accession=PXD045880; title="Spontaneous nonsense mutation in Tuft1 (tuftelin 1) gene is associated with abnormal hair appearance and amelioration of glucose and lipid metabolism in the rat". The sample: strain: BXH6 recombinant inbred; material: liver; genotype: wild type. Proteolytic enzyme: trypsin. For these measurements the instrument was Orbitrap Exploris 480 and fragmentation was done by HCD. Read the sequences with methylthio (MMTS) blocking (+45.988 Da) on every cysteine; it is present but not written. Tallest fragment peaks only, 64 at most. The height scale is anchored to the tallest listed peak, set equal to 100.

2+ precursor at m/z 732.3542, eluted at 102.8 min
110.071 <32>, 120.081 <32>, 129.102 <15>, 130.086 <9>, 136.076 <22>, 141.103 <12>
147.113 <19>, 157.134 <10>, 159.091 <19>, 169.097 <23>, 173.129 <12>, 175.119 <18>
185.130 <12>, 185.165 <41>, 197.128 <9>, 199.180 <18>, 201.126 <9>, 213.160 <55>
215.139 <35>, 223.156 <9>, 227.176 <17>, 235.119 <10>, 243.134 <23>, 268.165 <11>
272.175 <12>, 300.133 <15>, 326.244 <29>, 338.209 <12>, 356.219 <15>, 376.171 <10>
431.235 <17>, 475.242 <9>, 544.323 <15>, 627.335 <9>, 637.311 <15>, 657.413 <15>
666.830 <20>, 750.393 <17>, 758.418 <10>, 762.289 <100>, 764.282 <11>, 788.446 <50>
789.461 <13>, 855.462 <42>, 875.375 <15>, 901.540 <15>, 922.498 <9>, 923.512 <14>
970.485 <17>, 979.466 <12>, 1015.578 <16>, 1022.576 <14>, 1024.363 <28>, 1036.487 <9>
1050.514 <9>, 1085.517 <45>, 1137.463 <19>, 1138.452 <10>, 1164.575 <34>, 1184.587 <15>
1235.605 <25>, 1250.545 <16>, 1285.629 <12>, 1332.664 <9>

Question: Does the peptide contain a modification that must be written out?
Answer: No, none.

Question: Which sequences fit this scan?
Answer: MPACNIMLLGAQR (prob. 99%)

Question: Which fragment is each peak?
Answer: {"y7": 788.446, "y10": 1164.575, "y11": 1235.605, "y12^2": 666.830, "y1": 175.119, "y4": 431.235, "y9": 1015.578, "y6": 657.413, "b3": 300.133, "y8": 901.540, "y5": 544.323, "y12": 1332.664}